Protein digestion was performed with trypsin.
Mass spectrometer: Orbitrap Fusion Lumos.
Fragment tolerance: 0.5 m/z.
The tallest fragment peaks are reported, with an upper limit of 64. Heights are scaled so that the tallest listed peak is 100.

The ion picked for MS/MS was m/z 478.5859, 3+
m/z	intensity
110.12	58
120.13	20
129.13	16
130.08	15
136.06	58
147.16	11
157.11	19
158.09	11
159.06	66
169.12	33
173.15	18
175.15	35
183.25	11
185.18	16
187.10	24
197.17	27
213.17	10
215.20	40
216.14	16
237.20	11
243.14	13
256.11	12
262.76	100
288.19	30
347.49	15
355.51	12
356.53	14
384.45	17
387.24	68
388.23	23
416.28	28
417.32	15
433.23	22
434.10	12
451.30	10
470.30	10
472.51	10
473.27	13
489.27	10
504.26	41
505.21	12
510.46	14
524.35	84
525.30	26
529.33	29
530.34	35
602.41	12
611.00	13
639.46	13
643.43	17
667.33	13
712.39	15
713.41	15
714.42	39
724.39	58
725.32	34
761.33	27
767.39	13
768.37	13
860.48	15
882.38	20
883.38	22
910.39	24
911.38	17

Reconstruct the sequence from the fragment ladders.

For precursor m/z 478.5859 and charge 3+: neutral mass 1432.736 Da.

Take water plus a proton (19.018) as the start and read the y series from the C-terminus:
y1 175.15: +156.13 = R
y2 288.19: +113.04 = L/I
y3 387.24: +99.05 = V
y4 524.35: +137.11 = H
y6 767.39: +243.04 = a gap, perhaps D + K/Q, or E + N, or G + W, or R + S
From the last y ion up to MH+: 666.35 = an unresolved gap

b series | from N-terminus | start H+ (1.007):
b? 433.23: +432.22 = an unresolved gap
b? 504.26: +71.03 = A
b? 667.33: +163.07 = Y
b? 724.39: +57.06 = G
b? 910.39: +186.00 = W

Reading, N- to C-terminus: {432.22}AYGWHVLR (unresolved stretches are given as masses). Leu and Ile weigh the same, so both are written L.

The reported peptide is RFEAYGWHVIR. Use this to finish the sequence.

Gap 432.22 -> RFE (432.212)
Whole peptide: calculated 1432.736 Da, measured 1432.736.

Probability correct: 99%
Matched peaks:
* 110.12 = imm H
* 120.13 = imm F
* 129.13 = a1
* 136.06 = imm Y
* 157.11 = y1-H2O
* 159.06 = imm W
* 175.15 = y1
* 262.76 = y4++
* 288.19 = y2
* 384.45 = y6++
* 387.24 = y3
* 388.23 = y3 isotope
* 433.23 = b3
* 504.26 = b4
* 505.21 = b4 isotope
* 524.35 = y4
* 525.30 = y4 isotope
* 639.46 = y10++
* 667.33 = b5
* 724.39 = b6
* 725.32 = b6 isotope
* 767.39 = y6
* 910.39 = b7
* 911.38 = b7 isotope